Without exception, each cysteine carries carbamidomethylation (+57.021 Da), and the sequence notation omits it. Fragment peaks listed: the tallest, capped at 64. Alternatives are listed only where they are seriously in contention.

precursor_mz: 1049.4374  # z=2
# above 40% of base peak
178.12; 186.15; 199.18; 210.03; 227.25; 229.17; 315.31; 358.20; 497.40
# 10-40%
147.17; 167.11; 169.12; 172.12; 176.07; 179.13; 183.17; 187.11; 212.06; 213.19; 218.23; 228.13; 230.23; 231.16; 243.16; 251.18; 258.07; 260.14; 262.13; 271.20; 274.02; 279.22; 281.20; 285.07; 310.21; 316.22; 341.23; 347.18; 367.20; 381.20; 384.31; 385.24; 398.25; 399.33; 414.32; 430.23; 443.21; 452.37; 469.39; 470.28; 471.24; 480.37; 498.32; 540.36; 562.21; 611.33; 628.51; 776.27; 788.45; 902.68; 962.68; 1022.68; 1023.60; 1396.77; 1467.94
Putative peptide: [Carbamyl]-GQELCADYSENTFTEYK
Probability correct: 75%
Next best: something else, 25%
Precursor neutral mass: 2096.860 Da
Assignments: 358.20: b(3) | 229.17: b(2) | 212.06: b(2)-NH3 | 147.17: y(1) | 471.24: b(4) | 540.36: y(4) | 341.23: b(3)-NH3 | 902.68: y(7) | 310.21: y(2) | 443.21: a(4) | 1396.77: y(11) | 788.45: y(6)

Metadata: The protease here was trypsin. Precursors were fragmented using HCD. MS2 resolution: low (0.5 m/z tolerance).